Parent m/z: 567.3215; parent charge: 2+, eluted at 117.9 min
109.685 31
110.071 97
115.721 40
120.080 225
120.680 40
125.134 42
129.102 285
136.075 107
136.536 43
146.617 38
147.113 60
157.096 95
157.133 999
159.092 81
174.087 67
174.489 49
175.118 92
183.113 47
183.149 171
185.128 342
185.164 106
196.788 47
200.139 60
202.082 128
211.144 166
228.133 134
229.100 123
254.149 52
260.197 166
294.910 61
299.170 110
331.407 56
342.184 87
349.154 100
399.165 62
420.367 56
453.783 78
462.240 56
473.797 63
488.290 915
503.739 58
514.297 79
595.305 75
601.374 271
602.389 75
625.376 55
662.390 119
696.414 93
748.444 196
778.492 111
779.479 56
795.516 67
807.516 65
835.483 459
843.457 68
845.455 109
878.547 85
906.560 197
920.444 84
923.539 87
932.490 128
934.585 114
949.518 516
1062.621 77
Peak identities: 157.133 = a2 | 488.290 = y4 | 949.518 = y8 | 835.483 = y7 | 185.128 = b2 | 129.102 = y1-H2O | 601.374 = y5 | 120.080 = F immonium | 748.444 = y6 | 183.149 = int LP-CO | 211.144 = int LP | 260.197 = y2 | 228.133 = int LN | 202.082 = int NS | 932.490 = y8-NH3 | 229.100 = int PM | 299.170 = b3 | 342.184 = int LPM | 174.087 = int NS-CO | 200.139 = int LN-CO | 147.113 = y1
Proposed peptides:
1. ALNSFLPMLK	99%
Modified residues: none | Chemical formula: C53H88N12O13S | Error: -2.6 ppm | Explained intensity: 64% | From protein: Ventricular zone-expressed PH domain-containing protein homolog 1 (VEPH1, Q14D04) | Residues: 268-277 | Organism: Homo sapiens | Termini: one end was not made by the enzyme

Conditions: This one is from Homo sapiens. Recorded for this sample: material: retinal pigment epithelium, organelle-enriched fraction; clinical group: early AMD (Minnesota Grading System stage 2). Proteins were digested with trypsin. What were the spectra measured on? Orbitrap Fusion Lumos.